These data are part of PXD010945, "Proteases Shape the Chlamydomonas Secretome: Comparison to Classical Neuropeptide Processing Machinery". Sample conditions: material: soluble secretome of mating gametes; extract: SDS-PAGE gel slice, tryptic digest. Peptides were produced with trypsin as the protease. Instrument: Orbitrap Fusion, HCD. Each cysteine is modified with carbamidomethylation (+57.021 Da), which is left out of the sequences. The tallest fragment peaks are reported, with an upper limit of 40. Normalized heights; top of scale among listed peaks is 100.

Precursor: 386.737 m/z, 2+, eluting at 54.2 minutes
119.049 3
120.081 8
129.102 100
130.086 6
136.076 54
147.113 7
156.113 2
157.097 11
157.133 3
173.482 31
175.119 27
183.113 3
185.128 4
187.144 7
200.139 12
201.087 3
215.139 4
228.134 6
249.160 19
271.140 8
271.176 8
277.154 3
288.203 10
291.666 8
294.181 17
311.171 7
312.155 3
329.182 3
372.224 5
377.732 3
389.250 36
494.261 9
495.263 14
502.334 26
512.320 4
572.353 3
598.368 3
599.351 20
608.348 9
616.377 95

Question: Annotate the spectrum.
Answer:
175.12,y1 +R
288.20,y2 +I
389.25,y3 +T
502.33,y4 +L
616.38,y5 +N
157.10,b2 +GV
271.14,b3 +N
271.18,y2-NH3
372.22,y3-NH3
598.37,y5-H2O
599.35,y5-NH3
129.10,a2
377.73,prec-H2O^2
187.14,int(LT-CO)
200.14,int(NL-CO)
215.14,int(LT)
228.13,int(NL)
311.17,int(NLT-H2O)
329.18,int(NLT)

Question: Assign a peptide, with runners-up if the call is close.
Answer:
1. GVNLTIR - near certain, 99%

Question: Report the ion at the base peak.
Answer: The signal at m/z 129.102 corresponds to a2, namely the first 2 residues (GV), charge 1+, minus CO.

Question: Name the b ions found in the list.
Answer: b2 and b3.

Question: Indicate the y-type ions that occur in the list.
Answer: y1, y2, y3, y4 and y5.